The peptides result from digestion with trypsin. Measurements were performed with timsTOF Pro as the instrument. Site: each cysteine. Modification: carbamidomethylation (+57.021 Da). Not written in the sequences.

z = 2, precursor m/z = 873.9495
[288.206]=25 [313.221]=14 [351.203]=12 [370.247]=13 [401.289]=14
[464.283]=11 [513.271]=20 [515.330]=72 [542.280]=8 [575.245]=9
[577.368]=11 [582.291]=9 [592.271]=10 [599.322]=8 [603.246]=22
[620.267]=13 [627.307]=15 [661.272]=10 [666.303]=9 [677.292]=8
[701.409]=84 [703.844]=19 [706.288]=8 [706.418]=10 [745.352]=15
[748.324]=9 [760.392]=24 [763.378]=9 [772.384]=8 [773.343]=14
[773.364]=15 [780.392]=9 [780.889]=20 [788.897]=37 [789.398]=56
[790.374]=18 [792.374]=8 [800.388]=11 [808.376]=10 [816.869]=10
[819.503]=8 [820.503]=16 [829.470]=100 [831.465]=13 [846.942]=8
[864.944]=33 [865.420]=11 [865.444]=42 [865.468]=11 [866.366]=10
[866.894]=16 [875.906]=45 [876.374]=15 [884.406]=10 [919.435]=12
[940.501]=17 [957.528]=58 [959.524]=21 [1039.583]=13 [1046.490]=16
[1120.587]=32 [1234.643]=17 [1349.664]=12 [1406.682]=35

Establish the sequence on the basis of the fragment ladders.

With a charge of 2+, the precursor at m/z 873.9495 amounts to 1745.884 Da as a neutral molecule.

y ions, from the C-terminus, starting at water plus a proton (19.018):
y2 288.206: +269.188 = maybe L/I + R; order not shown
y3 401.289: +113.083 = L/I
y4 515.330: +114.041 = N
y5 701.409: +186.079 = W
y6 829.470: +128.061 = Q
y7 957.528: +128.058 = Q
y8 1120.587: +163.059 = Y
y9 1234.643: +114.056 = N
y10 1349.664: +115.021 = D
y11 1406.682: +57.018 = G
Step from the final y ion to the whole peptide (MH+): 340.21 = an unread stretch

b series, reading in from the N-terminus, initial value a proton (1.007):
b(n) 513.271: +512.264 = an unread stretch
b(n) 627.307: +114.036 = N
b(n) 790.374: +163.067 = Y
b(n) 1046.490: +256.116 = tentatively Q + Q

Result: <340.21>GDNYQQWNL<269.188>, incomplete where a mass is shown. L is written for L/I.

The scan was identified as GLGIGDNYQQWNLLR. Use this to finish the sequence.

GLGI accounts for the 340.21 gap (calc. 340.211).
LR accounts for the 269.188 gap (calc. 269.185).
Calculated mass 1745.885 Da; observed 1745.884 Da.

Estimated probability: 0.99
Identified fragments: y(2) at 288.21, y(3) at 401.29, y(4) at 515.33, y(5) at 701.41, y(6) at 829.47, y(7) at 957.53, y(8) at 1120.59, y(9) at 1234.64, y(10) at 1349.66, y(11) at 1406.68, y(11) 2+ at 703.84, y(12) 2+ at 760.39, y(13) 2+ at 788.90, b(6) at 513.27, b(7) at 627.31, b(8) at 790.37, b(10) at 1046.49, y(7)-NH3 at 940.50, y(13)-NH3 2+ at 780.39, b(8)-NH3 at 773.34, prec-H2O 2+ at 864.94, prec-NH3 2+ at 865.44, y(13) 2+ isotope at 789.40
Further peaks fit a co-eluting peptide: EQSCSDGYLEIIGFK, charge 2, m/z 873.41; its peaks: y(3) at 351.20, y(5) at 577.37, y(6) at 706.42, y(7) at 819.50, y(9) at 1039.58